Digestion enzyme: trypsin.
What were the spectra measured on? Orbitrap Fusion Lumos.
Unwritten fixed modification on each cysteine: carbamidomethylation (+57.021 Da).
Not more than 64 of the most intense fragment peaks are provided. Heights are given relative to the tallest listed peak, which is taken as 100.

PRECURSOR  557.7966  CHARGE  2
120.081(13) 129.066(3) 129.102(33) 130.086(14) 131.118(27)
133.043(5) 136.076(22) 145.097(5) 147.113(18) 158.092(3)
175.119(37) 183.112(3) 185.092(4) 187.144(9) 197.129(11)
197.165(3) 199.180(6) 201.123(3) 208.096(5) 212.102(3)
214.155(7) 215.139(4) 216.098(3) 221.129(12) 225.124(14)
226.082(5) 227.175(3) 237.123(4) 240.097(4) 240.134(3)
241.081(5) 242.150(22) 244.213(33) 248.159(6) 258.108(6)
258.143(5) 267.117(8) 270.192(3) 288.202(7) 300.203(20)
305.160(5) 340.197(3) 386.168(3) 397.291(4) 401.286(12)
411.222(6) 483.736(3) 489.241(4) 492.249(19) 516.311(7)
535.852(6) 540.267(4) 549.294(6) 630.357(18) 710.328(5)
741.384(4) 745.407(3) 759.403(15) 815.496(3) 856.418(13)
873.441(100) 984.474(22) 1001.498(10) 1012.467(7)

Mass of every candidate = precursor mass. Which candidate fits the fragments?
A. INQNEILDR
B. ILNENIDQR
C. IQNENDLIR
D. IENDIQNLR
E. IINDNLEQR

The answer is C. Matching b and y ions: 4 for A, 3 for B, 9 for C, 3 for D and 3 for E.

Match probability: 99%
Labelled peaks: 175.119 y1 | 288.202 y2 | 401.286 y3 | 516.311 y4 | 630.357 y5 | 759.403 y6 | 873.441 y7 | 1001.498 y8 | 242.150 b2 | 158.092 y1-NH3 | 270.192 y2-H2O | 741.384 y6-H2O | 856.418 y7-NH3 | 984.474 y8-NH3 | 492.249 y8-H2O^2 | 225.124 b2-NH3 | 214.155 a2 | 199.180 int. LI-CO | 227.175 int. LI